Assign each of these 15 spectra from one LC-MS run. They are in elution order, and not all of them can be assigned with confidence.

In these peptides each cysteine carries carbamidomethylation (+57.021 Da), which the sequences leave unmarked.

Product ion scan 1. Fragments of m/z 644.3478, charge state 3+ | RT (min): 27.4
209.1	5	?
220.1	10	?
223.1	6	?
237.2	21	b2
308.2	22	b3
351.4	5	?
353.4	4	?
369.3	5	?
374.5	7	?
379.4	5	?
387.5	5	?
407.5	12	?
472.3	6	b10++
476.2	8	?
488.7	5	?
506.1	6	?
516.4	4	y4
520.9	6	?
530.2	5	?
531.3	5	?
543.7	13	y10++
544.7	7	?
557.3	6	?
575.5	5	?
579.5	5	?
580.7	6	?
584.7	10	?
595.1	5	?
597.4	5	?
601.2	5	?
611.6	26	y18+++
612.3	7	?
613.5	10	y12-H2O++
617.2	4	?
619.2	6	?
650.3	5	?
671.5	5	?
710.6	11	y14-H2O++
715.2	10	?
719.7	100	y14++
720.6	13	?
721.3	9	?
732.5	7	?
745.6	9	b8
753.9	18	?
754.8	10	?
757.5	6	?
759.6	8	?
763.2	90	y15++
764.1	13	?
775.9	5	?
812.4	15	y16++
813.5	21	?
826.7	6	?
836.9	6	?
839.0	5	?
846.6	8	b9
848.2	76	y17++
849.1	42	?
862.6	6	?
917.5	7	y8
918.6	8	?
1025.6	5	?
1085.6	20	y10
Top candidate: VHAVSPPGTPAGESKEIVR - 99%
Source protein: 14 kDa phosphohistidine phosphatase (PHPT1, P59083)
Residues: 28-46
Order not fixed by the main ion series: P6-G8, G12-K15, E16-R19

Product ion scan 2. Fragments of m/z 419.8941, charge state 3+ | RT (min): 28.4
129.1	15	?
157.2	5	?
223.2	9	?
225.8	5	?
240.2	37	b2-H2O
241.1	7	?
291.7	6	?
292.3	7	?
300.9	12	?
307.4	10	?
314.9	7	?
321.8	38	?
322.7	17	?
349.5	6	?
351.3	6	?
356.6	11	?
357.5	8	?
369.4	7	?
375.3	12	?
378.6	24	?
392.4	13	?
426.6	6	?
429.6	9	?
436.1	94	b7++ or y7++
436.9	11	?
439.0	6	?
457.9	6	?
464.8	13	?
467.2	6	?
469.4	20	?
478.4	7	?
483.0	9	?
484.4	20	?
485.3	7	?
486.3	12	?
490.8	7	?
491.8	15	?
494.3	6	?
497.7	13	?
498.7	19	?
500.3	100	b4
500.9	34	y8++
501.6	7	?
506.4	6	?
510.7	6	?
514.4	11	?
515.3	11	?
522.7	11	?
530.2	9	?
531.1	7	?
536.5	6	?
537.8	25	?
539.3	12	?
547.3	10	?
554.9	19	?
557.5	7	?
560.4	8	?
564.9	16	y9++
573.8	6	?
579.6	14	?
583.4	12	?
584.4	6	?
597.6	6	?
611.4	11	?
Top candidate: EQELEQLIQK - 90%
Order not fixed by the main ion series: E3-L4, E5-K10

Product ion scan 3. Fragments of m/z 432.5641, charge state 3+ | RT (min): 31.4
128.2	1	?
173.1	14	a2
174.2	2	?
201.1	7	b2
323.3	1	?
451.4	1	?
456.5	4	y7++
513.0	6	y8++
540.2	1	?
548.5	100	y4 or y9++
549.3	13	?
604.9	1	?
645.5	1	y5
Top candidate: SIAIHEPQCLK - 99%
Order not fixed by the main ion series: S1-I2, H5-E6, P7-K11

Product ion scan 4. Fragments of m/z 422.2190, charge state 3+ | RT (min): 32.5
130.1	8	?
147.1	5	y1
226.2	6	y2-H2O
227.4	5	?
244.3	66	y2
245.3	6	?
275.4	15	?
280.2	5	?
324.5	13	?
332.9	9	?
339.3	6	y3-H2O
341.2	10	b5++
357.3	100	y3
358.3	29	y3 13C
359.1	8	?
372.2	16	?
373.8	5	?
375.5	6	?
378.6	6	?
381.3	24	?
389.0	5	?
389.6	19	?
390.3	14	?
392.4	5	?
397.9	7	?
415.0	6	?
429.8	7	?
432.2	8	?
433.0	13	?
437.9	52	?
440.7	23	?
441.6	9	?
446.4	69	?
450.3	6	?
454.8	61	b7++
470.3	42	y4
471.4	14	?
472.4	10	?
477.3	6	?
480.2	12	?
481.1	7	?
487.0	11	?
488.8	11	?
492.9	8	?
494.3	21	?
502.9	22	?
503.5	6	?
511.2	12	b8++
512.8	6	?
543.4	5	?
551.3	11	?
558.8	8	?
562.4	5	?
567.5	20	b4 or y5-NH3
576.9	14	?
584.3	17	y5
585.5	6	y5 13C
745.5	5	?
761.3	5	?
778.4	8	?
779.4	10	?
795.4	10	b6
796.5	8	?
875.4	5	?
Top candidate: WHNENNLLPK - 99%
Order not fixed by the main ion series: W1-N5

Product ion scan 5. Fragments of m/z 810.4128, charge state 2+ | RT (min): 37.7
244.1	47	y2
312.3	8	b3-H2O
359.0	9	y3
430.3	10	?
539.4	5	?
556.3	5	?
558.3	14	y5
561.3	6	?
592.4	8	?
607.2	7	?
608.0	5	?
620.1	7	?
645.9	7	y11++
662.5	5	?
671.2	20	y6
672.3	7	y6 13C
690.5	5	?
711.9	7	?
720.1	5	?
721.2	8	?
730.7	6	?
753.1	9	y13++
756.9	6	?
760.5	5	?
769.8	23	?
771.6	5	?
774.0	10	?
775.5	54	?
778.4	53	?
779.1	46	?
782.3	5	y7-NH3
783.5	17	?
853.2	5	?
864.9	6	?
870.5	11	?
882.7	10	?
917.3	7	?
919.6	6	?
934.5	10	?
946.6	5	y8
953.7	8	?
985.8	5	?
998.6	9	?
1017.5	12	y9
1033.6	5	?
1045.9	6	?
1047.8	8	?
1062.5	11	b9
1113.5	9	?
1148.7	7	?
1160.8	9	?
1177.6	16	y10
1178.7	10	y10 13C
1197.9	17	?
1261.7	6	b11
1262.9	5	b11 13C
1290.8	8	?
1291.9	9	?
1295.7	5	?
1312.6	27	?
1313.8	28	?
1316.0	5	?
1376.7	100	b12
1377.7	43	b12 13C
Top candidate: DTIICAM[Oxidation]KIAQDPK - 99%
Order not fixed by the main ion series: T2-I3, M7-K8, A10-Q11, P13-K14

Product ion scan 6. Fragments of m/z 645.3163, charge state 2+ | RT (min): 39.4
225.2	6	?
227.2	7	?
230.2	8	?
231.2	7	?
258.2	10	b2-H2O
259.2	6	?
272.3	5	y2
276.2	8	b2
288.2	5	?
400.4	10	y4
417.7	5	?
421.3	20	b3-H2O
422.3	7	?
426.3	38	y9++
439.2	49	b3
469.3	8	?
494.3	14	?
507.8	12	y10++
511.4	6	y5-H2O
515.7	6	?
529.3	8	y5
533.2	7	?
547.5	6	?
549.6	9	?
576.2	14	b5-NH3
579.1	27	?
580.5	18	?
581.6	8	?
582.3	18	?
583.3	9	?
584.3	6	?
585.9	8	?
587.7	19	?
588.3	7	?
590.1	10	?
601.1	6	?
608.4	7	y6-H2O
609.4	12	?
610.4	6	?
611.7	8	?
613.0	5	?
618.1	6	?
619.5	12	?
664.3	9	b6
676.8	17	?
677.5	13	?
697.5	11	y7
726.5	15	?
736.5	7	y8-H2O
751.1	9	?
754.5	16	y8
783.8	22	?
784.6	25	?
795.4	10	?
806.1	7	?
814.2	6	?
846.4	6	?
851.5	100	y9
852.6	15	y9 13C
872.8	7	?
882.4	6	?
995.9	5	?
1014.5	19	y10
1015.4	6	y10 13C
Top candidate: QFYPGAPEAGRP - 99%
Order not fixed by the main ion series: Q1-F2, A9-G10, R11-P12

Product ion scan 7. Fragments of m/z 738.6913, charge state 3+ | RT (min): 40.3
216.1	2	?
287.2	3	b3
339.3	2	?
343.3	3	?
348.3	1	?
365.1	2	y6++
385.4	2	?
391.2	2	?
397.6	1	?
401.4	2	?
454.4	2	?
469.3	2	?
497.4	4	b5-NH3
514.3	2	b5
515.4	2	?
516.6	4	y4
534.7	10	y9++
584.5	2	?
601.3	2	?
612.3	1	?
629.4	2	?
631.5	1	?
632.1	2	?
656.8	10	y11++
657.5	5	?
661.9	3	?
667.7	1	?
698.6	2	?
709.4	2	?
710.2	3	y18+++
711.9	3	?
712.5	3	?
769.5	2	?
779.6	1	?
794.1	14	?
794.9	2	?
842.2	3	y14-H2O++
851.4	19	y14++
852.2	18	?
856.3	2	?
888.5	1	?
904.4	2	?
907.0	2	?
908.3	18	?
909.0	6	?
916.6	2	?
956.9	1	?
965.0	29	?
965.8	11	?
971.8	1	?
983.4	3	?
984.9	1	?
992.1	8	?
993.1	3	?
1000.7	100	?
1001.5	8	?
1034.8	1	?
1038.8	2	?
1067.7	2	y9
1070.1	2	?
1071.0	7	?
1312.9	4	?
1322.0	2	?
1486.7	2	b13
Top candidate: SQANLDNCPFPNQPDLQKK - 99%
Order not fixed by the main ion series: Q2-A3, N4-L5, D6-C8, P9-F10, P11-Q13, P14-D15, L16-K19

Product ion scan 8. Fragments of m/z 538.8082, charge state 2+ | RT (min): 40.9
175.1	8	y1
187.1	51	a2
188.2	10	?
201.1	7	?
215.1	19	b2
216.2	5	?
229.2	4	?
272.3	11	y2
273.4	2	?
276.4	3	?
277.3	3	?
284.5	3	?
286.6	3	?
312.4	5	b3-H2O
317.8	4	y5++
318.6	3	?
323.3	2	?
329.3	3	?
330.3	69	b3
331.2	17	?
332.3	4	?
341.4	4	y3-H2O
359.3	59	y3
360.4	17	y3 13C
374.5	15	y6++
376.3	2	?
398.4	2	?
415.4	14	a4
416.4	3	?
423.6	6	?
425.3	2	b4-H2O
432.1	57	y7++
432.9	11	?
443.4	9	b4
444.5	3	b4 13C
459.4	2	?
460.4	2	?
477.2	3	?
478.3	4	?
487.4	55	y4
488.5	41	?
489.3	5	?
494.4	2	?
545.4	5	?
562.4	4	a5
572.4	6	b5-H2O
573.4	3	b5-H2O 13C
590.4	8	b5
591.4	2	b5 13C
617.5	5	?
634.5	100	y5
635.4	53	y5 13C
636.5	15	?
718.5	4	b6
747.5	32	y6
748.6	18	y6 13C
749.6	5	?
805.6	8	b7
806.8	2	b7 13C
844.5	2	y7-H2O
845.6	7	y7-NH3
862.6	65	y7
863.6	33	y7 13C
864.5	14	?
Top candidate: TLDIFKSPR - 99%
Order not fixed by the main ion series: T1-L2

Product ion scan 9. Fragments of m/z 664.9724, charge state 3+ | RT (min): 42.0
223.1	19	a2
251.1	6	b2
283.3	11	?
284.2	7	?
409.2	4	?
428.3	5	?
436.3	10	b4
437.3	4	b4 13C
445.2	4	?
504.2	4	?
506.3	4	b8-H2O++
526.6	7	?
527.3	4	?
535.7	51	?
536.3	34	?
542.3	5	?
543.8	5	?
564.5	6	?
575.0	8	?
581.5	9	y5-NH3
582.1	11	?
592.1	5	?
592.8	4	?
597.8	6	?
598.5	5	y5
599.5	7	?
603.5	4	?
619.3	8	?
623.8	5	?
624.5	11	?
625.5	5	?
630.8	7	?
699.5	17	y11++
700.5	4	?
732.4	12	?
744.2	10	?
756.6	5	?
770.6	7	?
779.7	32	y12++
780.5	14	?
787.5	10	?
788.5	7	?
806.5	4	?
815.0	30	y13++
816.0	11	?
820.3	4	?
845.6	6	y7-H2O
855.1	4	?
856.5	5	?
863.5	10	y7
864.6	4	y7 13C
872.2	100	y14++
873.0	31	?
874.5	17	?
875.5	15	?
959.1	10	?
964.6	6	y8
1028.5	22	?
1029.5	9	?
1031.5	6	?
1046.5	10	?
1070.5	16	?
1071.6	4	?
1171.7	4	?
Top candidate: SYNACCSWTQHPLIQK - 99%
Order not fixed by the main ion series: S1-Y2, C6-W8, Q10-H11, P12-K16

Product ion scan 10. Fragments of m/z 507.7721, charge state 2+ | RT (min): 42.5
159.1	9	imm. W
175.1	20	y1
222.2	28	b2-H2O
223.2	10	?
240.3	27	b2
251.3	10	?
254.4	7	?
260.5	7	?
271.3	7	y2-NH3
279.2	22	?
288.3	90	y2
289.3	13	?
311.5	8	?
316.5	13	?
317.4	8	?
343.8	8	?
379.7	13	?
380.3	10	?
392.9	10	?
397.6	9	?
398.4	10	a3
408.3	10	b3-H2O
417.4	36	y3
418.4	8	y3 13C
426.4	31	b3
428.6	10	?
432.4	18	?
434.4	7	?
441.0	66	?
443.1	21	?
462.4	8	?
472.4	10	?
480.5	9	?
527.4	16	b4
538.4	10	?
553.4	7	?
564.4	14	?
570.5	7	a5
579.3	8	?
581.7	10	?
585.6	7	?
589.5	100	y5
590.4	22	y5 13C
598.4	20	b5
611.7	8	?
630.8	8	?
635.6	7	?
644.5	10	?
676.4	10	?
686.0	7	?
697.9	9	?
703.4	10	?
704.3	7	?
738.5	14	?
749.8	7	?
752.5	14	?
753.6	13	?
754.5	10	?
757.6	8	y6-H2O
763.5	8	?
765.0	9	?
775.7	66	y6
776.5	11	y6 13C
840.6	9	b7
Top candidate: [Gln->pyro-Glu]-QKWTAELR - 99%
Order not fixed by the main ion series: Q1-K2

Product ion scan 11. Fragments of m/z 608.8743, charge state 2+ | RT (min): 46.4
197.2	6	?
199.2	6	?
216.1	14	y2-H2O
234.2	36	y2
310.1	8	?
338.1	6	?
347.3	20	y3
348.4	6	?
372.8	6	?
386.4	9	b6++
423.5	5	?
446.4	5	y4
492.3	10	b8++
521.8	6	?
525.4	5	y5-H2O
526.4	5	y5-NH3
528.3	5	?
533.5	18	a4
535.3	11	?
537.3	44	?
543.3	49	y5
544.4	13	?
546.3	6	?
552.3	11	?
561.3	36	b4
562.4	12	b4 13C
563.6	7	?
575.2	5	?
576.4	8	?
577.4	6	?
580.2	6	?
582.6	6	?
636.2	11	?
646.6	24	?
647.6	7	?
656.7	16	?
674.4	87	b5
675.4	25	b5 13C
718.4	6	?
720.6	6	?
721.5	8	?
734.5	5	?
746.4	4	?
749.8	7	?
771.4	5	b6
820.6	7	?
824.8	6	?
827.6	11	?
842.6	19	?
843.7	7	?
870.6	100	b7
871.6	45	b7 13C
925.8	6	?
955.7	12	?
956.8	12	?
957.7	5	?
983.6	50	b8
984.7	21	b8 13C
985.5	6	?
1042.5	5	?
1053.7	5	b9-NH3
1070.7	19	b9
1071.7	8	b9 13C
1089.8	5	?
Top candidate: RQLYLPVLSK - 99%
Source protein: Exportin-1 (XPO1, A0A218PI30)
Residues: 406-415
Order not fixed by the main ion series: R1-Y4

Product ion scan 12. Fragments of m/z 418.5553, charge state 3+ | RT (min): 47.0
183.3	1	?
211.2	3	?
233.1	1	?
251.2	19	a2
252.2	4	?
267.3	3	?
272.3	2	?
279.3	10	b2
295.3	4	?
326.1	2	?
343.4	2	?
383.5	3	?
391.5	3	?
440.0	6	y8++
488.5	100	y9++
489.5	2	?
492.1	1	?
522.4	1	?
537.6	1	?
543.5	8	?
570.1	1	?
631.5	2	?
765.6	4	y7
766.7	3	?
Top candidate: DYPLPDVAHVK - 75%

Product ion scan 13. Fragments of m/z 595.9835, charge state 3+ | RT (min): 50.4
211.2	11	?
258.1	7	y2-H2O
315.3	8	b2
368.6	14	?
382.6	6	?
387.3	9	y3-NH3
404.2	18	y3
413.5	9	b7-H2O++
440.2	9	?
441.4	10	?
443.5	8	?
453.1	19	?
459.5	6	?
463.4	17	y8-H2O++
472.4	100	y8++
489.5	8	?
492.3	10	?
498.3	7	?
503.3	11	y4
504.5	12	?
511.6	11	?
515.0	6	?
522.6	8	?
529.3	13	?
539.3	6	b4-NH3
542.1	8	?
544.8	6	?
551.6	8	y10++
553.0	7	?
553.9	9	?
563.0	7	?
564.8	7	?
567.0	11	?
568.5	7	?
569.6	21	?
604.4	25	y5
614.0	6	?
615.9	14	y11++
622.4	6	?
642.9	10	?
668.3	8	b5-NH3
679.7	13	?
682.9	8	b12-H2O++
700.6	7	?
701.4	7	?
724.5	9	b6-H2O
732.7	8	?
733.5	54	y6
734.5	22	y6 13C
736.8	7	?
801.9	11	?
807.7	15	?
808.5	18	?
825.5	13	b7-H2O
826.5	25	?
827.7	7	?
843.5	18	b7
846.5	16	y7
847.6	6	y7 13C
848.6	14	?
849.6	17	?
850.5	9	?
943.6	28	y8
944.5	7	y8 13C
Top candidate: QWKIEGTPLETVQEK - 99%
Source protein: NADH dehydrogenase [ubiquinone] 1 beta subcomplex subunit 3 (NDUFB3, A0A8D0INK7)
Residues: 37-51
Order not fixed by the main ion series: Q1-W2, K3-I4, G6-T7, Q13-K15

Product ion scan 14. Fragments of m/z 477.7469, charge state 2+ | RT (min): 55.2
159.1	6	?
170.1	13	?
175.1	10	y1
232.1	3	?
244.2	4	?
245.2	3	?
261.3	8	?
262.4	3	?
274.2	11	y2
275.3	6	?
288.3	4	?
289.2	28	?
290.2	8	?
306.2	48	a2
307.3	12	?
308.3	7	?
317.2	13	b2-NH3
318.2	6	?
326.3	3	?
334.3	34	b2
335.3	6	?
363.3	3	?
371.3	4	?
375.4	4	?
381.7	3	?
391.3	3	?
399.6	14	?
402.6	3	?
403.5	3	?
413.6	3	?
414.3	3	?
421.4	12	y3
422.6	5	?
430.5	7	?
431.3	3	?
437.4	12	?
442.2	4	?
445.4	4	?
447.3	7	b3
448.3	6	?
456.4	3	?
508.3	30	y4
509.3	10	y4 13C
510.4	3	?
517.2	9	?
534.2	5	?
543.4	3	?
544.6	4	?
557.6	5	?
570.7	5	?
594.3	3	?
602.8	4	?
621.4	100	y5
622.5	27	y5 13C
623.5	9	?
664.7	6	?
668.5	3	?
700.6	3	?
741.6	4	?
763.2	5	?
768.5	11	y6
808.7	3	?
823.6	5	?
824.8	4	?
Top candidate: WFLSM[Oxidation]VR - 99%
Order not fixed by the main ion series: none

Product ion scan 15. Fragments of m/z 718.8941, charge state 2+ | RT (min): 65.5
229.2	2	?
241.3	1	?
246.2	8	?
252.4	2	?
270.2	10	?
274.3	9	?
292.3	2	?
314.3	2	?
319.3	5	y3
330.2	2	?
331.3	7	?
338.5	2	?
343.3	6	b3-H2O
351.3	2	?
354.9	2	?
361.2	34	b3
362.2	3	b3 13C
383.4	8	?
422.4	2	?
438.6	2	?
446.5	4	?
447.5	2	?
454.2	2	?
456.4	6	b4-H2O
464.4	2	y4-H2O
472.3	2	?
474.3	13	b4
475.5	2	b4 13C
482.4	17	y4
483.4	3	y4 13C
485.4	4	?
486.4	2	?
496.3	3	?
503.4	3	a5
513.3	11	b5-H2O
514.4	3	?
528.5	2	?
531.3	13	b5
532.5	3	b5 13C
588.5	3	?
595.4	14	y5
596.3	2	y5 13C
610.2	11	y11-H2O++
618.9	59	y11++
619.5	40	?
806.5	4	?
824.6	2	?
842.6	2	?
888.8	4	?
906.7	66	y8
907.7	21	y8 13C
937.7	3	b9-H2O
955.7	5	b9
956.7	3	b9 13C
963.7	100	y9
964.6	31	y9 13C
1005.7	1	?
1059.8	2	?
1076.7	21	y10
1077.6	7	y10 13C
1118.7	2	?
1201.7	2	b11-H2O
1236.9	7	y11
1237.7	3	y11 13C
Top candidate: SLCLGPTLIYTAK - 99%
Source protein: Succinate dehydrogenase cytochrome b560 subunit, mitochondrial (SDHC, D0VWV4)
Residues: 105-117
Order not fixed by the main ion series: S1-L2, P6-L8, T11-K13

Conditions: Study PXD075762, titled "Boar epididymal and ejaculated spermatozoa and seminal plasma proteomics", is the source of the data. The sample originates from Sus scrofa domesticus. SDS protein extraction, SDS-PAGE (4-20%) cut into 20 bands, in-gel digestion, C18 zip-tip cleanup; nanoLC (PepMap C18 50 cm, 90 min gradient) on LTQ Orbitrap Velos, positive DDA top-20 CID. Recorded for this sample: strain: Pietrain; material: epididymal spermatozoa; health: mature fertile; fraction: gel band 18; extract: SDS extraction, SDS-PAGE in-gel tryptic digest. The protease used was trypsin. Run on LTQ Orbitrap Velos, fragmented with CID. Fragment masses are of low resolution, good to about 0.5 m/z.